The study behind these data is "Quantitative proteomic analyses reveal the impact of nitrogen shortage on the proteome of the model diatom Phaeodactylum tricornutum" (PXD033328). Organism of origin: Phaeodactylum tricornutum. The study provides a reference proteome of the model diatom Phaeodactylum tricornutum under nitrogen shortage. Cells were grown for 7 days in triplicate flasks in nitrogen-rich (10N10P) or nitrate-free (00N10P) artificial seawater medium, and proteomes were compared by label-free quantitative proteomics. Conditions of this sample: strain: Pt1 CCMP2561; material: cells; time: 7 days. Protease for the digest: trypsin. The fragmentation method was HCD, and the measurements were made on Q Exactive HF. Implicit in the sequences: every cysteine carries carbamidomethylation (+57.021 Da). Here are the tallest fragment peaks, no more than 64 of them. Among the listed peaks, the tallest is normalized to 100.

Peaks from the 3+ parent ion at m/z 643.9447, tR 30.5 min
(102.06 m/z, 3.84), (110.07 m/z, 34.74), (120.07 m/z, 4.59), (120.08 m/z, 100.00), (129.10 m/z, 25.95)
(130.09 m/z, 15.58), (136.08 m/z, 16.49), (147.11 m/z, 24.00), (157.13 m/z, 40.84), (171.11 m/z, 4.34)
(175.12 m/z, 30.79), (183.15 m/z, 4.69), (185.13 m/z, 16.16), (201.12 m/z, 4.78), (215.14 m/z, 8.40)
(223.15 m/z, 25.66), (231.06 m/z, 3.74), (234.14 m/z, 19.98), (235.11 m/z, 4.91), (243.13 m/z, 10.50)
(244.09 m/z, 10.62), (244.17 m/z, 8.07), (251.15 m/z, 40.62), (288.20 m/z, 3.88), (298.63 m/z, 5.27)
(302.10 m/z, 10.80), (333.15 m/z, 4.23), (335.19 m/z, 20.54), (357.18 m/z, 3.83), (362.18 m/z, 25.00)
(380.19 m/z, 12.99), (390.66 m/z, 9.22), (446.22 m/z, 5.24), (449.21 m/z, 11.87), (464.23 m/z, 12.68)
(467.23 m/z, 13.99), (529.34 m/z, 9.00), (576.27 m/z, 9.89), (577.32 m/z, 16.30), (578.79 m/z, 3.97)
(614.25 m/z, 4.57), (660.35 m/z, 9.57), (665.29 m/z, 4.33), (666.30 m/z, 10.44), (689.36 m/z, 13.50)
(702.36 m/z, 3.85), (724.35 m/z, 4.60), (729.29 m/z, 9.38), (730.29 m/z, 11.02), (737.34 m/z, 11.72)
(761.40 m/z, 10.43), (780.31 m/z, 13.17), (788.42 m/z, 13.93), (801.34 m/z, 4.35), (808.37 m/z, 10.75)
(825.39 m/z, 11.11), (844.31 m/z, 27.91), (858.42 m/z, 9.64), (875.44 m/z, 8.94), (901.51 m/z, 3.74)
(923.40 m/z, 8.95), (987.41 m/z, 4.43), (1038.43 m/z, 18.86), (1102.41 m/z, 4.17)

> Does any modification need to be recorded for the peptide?
Yes, the peptide bears oxidation on M5 and oxidation on M11.

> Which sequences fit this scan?
HLESM[+15.9949]DDFNTM[+15.9949]LETSK
Confidence: 99%

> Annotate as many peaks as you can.
E immonium: 102.06
H immonium: 110.07
F immonium: 120.08
y1-H2O: 129.10
y1-NH3: 130.09
y1: 147.11
int(LE-CO): 215.14
a2: 223.15
int(DD): 231.06
y2: 234.14
int(LE): 243.13
b2: 251.15
b5-H2O²⁺: 298.63
y3: 335.19
b3-H2O: 362.18
b3: 380.19
y4-H2O: 446.22
b4-H2O: 449.21
y4: 464.23
b4: 467.23
y5: 577.32
b5: 614.25
y6-CH4SO: 660.35
b6-CH4SO: 665.29
y6: 724.35
b6: 729.29
y7-CH4SO: 761.40
b7-CH4SO: 780.31
y7-NH3: 808.37
y7: 825.39
b7: 844.31
y8-CH4SO: 875.44

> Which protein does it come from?
Uncharacterized protein (PTTT1_LOCUS13454, A0A8J9X2C6), residues 4 to 19.

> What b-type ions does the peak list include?
b2, b3, b4, b5, b6 and b7.

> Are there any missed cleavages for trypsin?
Missed cleavages: none.